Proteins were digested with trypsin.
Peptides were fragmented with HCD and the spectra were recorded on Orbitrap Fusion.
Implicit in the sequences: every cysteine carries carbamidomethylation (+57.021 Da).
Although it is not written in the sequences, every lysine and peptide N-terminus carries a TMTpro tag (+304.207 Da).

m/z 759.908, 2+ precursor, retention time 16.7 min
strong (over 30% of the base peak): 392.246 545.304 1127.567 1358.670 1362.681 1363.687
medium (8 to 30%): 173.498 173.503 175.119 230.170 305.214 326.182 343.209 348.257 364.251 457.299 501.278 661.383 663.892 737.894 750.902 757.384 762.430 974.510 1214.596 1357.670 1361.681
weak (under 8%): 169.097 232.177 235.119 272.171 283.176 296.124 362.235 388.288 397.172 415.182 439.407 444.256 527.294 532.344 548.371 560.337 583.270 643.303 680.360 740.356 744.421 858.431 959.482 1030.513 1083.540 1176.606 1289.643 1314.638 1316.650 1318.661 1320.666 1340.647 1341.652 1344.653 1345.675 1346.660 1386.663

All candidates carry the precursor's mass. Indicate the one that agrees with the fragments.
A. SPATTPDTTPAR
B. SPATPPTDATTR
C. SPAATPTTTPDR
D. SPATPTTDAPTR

A

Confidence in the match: 0.99
Identified fragments: y1 at 175.12, y3 at 343.21, y4 at 444.26, y5 at 545.30, y7 at 757.38, y8 at 858.43, y9 at 959.48, y10 at 1030.51, y11 at 1127.57, b1 at 392.25, b3 at 560.34, b4 at 661.38, b5 at 762.43, b7 at 974.51, b9 at 1176.61, y3-17 at 326.18, y5-18 at 527.29, y6-17 at 643.30, y7-17 at 740.36, b5-18 at 744.42, a1 at 364.25, a3 at 532.34, precursor-18^2 at 750.90, internal PA at 169.10, internal TTPD at 415.18, internal PATTPD at 583.27, whole tag at 305.21